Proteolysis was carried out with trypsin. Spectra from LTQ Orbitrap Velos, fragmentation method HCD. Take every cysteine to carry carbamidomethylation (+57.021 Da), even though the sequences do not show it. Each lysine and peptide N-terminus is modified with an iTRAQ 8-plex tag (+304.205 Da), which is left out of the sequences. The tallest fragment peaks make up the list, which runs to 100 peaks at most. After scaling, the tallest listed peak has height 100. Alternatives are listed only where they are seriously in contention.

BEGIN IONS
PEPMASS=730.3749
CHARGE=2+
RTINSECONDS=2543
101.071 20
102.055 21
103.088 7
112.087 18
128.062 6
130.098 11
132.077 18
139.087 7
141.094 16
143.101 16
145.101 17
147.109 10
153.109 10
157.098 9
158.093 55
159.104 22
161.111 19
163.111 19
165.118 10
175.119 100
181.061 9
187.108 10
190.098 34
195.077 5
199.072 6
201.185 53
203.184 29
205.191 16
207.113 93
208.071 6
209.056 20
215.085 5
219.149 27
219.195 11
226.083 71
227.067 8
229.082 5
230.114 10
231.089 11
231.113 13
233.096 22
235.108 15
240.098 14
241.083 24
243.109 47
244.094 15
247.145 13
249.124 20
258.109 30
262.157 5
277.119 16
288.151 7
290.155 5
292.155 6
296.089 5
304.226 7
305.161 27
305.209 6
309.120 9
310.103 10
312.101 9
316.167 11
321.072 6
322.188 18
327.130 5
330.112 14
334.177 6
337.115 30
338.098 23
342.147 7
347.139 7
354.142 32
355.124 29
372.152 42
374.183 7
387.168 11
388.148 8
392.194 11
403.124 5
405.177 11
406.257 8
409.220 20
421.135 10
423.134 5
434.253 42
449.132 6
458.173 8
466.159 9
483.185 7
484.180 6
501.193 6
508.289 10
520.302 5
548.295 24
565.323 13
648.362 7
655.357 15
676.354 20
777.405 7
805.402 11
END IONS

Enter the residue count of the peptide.
9 residues.

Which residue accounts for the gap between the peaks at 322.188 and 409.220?
The gap amounts to 87.032; the matching residue is serine (S) at residue mass 87.032.

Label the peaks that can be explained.
mz,ion
101.071,imm. Q
102.055,imm. E
112.087,imm. R-17
158.093,y1-17
175.119,y1
305.161,y2-17
305.209,intact tag
316.167,internal-FVS-18
322.188,y2
334.177,internal-FVS
354.142,internal-NQE-18
372.152,internal-NQE
387.168,internal-QEF-18
392.194,y3-17
405.177,internal-QEF
406.257,a1
409.220,y3
434.253,b1
508.289,y4
520.302,a2
548.295,b2
648.362,a3
655.357,y5
676.354,b3
777.405,a4
805.402,b4

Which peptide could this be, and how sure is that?
ENQEFVSFR
Confidence in the match: very strong

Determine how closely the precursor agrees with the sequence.
From the calculated m/z, 730.3778, an error of -3.9 ppm follows.

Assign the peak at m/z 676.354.
The peak at m/z 676.354 is the ion b3, which here means the first 3 residues (ENQ), charge 1+.